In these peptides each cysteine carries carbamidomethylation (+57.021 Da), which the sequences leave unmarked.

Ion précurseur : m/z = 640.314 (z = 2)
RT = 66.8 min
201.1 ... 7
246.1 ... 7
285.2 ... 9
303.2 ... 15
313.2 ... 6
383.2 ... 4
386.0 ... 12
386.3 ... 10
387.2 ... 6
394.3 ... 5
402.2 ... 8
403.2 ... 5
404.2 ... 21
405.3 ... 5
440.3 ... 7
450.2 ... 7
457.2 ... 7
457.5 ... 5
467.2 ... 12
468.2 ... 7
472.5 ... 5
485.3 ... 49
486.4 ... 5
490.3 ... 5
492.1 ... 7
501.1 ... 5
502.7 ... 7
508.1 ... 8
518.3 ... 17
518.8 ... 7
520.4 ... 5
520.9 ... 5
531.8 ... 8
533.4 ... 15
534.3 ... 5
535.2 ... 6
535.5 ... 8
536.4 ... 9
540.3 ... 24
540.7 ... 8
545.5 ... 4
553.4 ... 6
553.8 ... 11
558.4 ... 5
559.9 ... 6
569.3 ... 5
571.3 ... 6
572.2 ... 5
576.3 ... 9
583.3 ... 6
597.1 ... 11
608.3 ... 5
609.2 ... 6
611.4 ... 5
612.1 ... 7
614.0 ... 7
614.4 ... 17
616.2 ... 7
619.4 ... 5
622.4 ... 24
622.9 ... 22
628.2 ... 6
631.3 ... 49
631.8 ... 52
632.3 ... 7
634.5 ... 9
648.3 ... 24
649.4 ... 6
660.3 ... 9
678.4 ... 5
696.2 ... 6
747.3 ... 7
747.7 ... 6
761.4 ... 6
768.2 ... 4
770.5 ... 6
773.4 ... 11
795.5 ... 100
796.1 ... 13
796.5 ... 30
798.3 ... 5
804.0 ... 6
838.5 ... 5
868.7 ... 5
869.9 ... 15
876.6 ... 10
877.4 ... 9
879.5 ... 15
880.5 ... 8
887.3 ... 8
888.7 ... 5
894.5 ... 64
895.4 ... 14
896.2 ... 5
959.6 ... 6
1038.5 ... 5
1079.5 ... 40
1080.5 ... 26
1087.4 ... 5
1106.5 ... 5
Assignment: SIGQVFDETGAR (prob. 99%)
Formula: C54H86N16O20; Backbone bonds with an ion: 8 of 11; Source protein: Polycystin domain-containing protein (AB1Y20_013341, A0AB34IKE0); Species: Prymnesium parvum; Order not shown by the fragments: S1-I2, G3-Q4, A11-R12
Fragment assignments:
- 201.1: b2
- 246.1: y2
- 285.2: y3-H2O
- 303.2: y3
- 386.3: b4
- 404.2: y4
- 405.3: y4 13C
- 457.2: a5
- 467.2: b5-H2O
- 485.3: b5
- 486.4: b5 13C
- 533.4: y5
- 534.3: y5 13C
- 540.3: y10^2
- 614.4: b6-H2O
- 631.8: parent-H2O^2
- 648.3: y6
- 649.4: y6 13C
- 747.3: b7
- 795.5: y7
- 894.5: y8
- 895.4: y8 13C
- 1079.5: y10
- 1080.5: y10 13C

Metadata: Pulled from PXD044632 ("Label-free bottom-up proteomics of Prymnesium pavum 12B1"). Species of origin: Prymnesium parvum. The protease here was trypsin. MS2 spectra: CID, acquired on Orbitrap Fusion. Low-resolution MS/MS; allow 0.5 m/z on fragment masses.